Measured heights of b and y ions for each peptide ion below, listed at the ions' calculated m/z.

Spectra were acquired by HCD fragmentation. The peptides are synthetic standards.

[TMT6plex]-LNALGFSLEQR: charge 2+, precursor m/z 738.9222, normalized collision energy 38
175.119: 0.49 (y1) / 303.178: 1.00 (y2) / 343.254: 0.46 (b1)
432.220: 0.05 (y3) / 457.297: 0.42 (b2) / 528.334: 0.39 (b3)
545.304: 0.05 (y4) / 632.336: 0.07 (y5) / 641.418: 0.32 (b4)
698.440: 0.33 (b5) / 779.405: 0.05 (y6) / 836.426: 0.23 (y7)
845.508: 0.18 (b6) / 932.540: 0.24 (b7) / 949.510: 0.13 (y8)
1020.547: 0.12 (y9) / 1045.624: 0.07 (b8) / 1134.590: 0.29 (y10)
1174.667: 0.15 (b9) / 1302.725: 0.07 (b10)

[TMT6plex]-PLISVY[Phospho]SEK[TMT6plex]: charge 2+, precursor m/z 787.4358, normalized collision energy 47
327.223: 0.12 (b1) / 376.276: 0.52 (y1) / 440.307: 1.00 (b2)
505.318: 0.11 (y2) / 553.391: 0.33 (b3) / 592.350: 0.16 (y3)
640.423: 0.27 (b4) / 739.492: 0.06 (b5) / 835.380: 0.05 (y4)
934.448: 0.02 (y5) / 1021.480: 0.04 (y6)

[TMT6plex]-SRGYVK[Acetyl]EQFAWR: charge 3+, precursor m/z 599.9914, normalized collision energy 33
175.119: 1.00 (y1) / 237.155: 0.07 (b2++) / 265.666: 0.10 (b3++)
361.198: 0.09 (y2) / 432.235: 0.24 (y3) / 481.785: 0.25 (b6++)
546.306: 0.38 (b7++) / 610.335: 0.76 (b8++) / 683.869: 0.71 (b9++)
707.362: 0.30 (y5) / 719.388: 0.90 (b10++) / 792.457: 0.40 (b5)
812.428: 0.10 (b11++) / 836.405: 0.47 (y6) / 1006.510: 0.19 (y7)

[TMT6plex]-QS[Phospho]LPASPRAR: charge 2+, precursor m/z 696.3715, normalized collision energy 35
175.119: 0.42 (y1) / 246.156: 0.19 (y2) / 358.229: 1.00 (b1)
377.720: 0.05 (y7++) / 499.310: 0.28 (y4) / 525.227: 0.09 (b2)
586.342: 0.10 (y5) / 609.316: 0.06 (b9++) / 657.379: 0.09 (y6)
754.432: 0.85 (y7) / 806.401: 0.05 (b5) / 867.516: 0.33 (y8)
1034.514: 0.05 (y9) / 1217.624: 0.04 (b9)

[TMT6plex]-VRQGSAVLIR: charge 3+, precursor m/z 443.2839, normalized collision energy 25
175.119: 1.00 (y1) / 243.174: 0.38 (b2++) / 401.287: 0.38 (y3)
414.748: 0.12 (b6++) / 464.282: 0.62 (b7++) / 500.355: 0.25 (y4)
520.824: 1.00 (b8++) / 571.393: 0.12 (y5) / 577.366: 0.38 (b9++)